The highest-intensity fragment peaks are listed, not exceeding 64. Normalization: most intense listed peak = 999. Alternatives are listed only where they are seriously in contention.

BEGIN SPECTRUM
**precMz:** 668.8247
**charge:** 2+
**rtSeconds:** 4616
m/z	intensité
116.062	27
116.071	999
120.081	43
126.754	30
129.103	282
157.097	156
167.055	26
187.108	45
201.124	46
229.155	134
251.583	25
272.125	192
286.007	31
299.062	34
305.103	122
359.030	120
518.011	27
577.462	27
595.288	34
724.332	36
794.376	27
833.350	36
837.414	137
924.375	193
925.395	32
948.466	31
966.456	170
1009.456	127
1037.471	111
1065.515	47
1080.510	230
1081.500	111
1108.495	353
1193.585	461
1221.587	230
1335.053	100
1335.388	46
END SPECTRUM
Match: GVDVEIEC[Carbamidomethyl]IALP with a sodium ion in place of a proton (+21.982 Da); the site is not settled, probability 0.90
Protein's organism: Sordaria macrospora
Identified fragments: 116.071 -> y1, 129.103 -> a2, 157.097 -> b2, 229.155 -> y2, 272.125 -> b3, 724.332 -> y6, 837.414 -> y7, 924.375 -> b8, 966.456 -> y8, 1037.471 -> b9, 1065.515 -> y9, 1108.495 -> b10, 1193.585 -> a11, 1221.587 -> b11

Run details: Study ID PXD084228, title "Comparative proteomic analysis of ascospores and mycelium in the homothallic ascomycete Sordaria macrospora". organism=Sordaria macrospora. Protein digestion was performed with trypsin. Acquisition: HCD on Q Exactive HF.